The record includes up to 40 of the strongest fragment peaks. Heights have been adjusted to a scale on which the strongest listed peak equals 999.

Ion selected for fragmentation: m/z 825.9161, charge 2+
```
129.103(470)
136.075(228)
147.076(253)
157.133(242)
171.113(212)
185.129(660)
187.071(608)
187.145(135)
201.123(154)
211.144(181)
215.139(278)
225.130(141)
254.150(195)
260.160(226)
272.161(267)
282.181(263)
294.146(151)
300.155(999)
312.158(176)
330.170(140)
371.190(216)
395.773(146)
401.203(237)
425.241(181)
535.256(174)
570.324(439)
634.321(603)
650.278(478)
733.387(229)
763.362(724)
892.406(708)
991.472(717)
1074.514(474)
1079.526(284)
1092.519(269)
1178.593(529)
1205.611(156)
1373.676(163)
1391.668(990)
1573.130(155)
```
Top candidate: GGKEYDIEVTLGELAG 99%
Modifications: none; Matched intensity: 69%; Bonds covered: 9 of 15; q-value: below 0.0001; Measured neutral mass: 1649.818 Da
Peak assignments:
mz,ion
136.075,immonium Y
147.076,y2
157.133,int LA-CO
171.113,int LG
185.129,int LA
187.071,int GE
187.145,int TL-CO
201.123,int VT
215.139,int TL
254.150,int TLG-H2O
260.160,y3
272.161,int TLG
300.155,int LGE
371.190,y4-H2O
401.203,int TLGE
535.256,b5
650.278,b6
763.362,b7
892.406,b8
991.472,b9
1074.514,b10-H2O
1092.519,b10
1205.611,b11
1391.668,b13

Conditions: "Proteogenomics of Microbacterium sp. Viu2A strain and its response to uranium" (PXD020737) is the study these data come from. Taxonomy: Microbacterium sp. Sample conditions: strain: Viu2A. For digestion, trypsin was used. Tandem mass spectra were obtained on Q Exactive HF.